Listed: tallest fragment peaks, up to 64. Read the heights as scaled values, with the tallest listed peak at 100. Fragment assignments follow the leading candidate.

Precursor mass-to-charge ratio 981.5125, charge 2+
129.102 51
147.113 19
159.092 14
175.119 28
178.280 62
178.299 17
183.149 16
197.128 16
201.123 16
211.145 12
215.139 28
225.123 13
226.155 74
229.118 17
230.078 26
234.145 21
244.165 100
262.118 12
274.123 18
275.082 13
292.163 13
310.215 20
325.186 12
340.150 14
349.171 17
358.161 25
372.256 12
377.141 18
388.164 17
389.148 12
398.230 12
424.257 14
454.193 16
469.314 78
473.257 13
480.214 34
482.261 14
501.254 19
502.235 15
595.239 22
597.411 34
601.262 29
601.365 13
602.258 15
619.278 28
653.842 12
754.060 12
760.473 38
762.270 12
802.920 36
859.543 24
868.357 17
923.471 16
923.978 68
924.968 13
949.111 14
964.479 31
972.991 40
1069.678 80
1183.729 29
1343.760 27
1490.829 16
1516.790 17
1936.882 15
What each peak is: 147.113 [y1]; 244.165 [y2]; 372.256 [y3]; 469.314 [y4]; 597.411 [y5]; 760.473 [y6]; 859.543 [y7]; 1069.678 [y9]; 1183.729 [y10]; 1343.760 [y11]; 1490.829 [y12]; 358.161 [b3]; 619.278 [b5]; 129.102 [y1-H2O]; 226.155 [y2-H2O]; 225.123 [b2-H2O]; 340.150 [b3-H2O]; 454.193 [b4-H2O]; 601.262 [b5-H2O]; 762.270 [b6-NH3]; 215.139 [a2]; 972.991 [p-NH3++]; 183.149 [int(PI-CO)]; 201.123 [int(LD-CO)]; 211.145 [int(PI)]; 229.118 [int(LD)]; 230.078 [int(DN)]; 262.118 [int(NF)]; 275.082 [int(C[Carbamidomethyl]N)]; 310.215 [int(PIV)]; 325.186 [int(NPI)]; 424.257 [int(NPIV)]
ID: ELDNFC[Carbamidomethyl]NPIVYKPKPK
Reliability: 99%
Modified residues: carbamidomethylation on C6 | Precursor error: +1.2 ppm | Matched intensity: 59% | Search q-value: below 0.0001 | From protein: Heat shock 70 kDa protein 4L (Hspa4l, P48722) | Residues: 777-792 | Species: Mus musculus | Stretches of unproven order: E1-D3, P8-I9

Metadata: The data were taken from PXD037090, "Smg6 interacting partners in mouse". organism=Mus musculus. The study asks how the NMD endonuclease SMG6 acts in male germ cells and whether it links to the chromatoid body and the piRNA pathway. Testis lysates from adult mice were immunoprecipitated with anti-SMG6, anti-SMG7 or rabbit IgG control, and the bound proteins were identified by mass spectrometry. The sample: material: chromatoid body from testis; genotype: control (Smg6 floxed, Ngn3-Cre negative); extract: DDX4 immunoprecipitation (chromatoid body isolation). Protease for the digest: trypsin. Spectra from LTQ Orbitrap Elite, fragmentation method HCD.